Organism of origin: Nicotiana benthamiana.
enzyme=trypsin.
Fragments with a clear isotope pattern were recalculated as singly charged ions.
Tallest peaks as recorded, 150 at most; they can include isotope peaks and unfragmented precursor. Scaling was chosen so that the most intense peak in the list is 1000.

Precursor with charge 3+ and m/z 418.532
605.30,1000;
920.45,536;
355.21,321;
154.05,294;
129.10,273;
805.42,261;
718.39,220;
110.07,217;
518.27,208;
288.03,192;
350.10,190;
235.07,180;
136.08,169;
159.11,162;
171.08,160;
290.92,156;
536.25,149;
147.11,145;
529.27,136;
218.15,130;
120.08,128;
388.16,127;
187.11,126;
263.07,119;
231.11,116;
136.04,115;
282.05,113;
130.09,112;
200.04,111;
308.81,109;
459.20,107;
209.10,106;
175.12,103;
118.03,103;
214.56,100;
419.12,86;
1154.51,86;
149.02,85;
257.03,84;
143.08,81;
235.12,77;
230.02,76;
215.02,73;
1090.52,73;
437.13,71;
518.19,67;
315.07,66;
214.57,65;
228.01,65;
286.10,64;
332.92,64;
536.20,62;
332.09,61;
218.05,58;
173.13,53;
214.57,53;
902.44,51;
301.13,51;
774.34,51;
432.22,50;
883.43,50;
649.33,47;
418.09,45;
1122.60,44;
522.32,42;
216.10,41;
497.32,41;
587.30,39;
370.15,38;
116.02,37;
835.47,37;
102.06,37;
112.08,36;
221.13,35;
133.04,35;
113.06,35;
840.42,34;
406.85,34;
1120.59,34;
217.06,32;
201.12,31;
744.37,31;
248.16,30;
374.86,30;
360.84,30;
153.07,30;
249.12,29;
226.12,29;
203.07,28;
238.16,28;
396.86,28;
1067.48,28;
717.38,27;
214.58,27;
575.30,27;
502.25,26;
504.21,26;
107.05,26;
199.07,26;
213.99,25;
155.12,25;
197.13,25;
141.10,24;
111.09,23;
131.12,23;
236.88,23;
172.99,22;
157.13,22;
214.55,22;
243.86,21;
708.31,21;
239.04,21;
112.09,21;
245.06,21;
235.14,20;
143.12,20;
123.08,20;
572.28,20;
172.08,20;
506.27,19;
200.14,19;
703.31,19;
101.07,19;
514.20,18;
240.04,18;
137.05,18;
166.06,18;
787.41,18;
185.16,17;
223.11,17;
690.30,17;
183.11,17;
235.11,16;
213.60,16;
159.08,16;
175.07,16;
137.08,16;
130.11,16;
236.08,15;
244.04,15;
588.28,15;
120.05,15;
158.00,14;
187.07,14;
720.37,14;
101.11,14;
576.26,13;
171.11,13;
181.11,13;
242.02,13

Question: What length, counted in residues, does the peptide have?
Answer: A total of 11 residues.

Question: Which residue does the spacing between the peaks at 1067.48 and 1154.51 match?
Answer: It works out to 87.03, which fits serine (S) (residue mass 87.03).

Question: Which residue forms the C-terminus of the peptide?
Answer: Lysine, symbol K.

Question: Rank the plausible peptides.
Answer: VSM(+15.99)DSISYHAK
Match probability: 0.99

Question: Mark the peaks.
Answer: y1 = 147.11; y2 = 218.15; y3 = 355.21; y4 = 518.27; y5 = 605.30; y6 = 718.39; y7 = 805.42; y8 = 920.45; y9 = 1067.48; y10 = 1154.51; b2 = 187.11; b5 = 536.20; y1-18 = 129.10; y1-17 = 130.09; y2-18 = 200.14; y2-17 = 201.12; y5-18 = 587.30; y5-17 = 588.28; y7-18 = 787.41; y8-18 = 902.44; y10-64 = 1090.52; b5-18 = 518.19; a2 = 159.11; int. DS-28 = 175.07; int. HA-28 = 181.11; int. DS = 203.07; int. HA = 209.10; int. SM(+15.99)-18 = 217.06; int. SM(+15.99) = 235.07; int. M(+15.99)D = 263.07; int. YH = 301.13; int. SM(+15.99)D-18 = 332.09; int. SM(+15.99)D = 350.10; int. SYH-18 = 370.15; int. SYH = 388.16; int. SM(+15.99)DS = 437.13; int. SYHA = 459.20; K immonium = 101.11; H immonium = 110.07; Y immonium = 136.08; y1-18 M+1 = 130.11; Y immonium M+1 = 137.08

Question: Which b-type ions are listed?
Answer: b2 and b5.

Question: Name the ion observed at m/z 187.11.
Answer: mz=187.11; ion=b2; description=the first 2 residues (VS), charge 1+

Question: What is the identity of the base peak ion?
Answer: m/z 605.30 is due to y5, that is, the last 5 residues (SYHAK), charge 1+.

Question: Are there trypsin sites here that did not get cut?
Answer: None were missed.